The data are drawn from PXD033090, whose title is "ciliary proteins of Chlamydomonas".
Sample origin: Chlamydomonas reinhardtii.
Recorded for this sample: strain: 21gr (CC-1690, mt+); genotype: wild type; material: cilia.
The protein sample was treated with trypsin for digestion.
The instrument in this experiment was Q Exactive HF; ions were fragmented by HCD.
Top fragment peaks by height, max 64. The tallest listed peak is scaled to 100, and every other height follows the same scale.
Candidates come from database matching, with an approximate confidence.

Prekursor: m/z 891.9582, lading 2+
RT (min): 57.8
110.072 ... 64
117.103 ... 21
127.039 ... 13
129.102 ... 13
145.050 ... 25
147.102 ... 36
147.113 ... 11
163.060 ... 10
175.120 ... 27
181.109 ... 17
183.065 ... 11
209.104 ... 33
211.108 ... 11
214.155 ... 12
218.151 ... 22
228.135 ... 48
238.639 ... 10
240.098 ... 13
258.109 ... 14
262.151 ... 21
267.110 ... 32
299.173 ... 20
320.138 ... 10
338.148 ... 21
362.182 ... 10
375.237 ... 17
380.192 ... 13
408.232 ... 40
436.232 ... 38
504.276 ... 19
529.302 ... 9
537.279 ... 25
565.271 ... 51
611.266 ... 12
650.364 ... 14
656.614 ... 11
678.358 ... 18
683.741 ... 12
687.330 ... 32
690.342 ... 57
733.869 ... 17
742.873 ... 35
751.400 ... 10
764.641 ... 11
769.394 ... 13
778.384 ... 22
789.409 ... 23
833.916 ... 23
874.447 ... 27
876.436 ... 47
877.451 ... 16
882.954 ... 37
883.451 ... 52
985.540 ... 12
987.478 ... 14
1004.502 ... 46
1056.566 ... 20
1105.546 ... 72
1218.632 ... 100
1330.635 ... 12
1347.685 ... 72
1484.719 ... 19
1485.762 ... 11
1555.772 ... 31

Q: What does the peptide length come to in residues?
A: Length: 16 residues.

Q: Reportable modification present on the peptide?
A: The answer is no.

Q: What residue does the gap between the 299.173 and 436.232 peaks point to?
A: The peaks are 137.059 apart, matching histidine (H) with residue mass 137.059.

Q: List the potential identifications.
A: VQAHELTQSVGEEISR [0.99]

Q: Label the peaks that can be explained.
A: 175.120 -> y1; 262.151 -> y2; 375.237 -> y3; 504.276 -> y4; 690.342 -> y6; 789.409 -> y7; 876.436 -> y8; 1004.502 -> y9; 1105.546 -> y10; 1218.632 -> y11; 1347.685 -> y12; 1484.719 -> y13; 742.873 -> y13(2+); 1555.772 -> y14; 778.384 -> y14(2+); 228.135 -> b2; 299.173 -> b3; 436.232 -> b4; 565.271 -> b5; 678.358 -> b6; 987.478 -> y9-17; 1330.635 -> y12-17; 733.869 -> y13-18(2+); 769.394 -> y14-18(2+); 833.916 -> y15-17(2+); 211.108 -> b2-17; 537.279 -> a5; 650.364 -> a6; 882.954 -> prec-18(2+); 883.451 -> prec-17(2+); 181.109 -> internal AH-28; 209.104 -> internal AH; 267.110 -> internal HE; 320.138 -> internal AHE-18; 338.148 -> internal AHE; 362.182 -> internal HEL-18; 380.192 -> internal HEL; 110.072 -> immonium H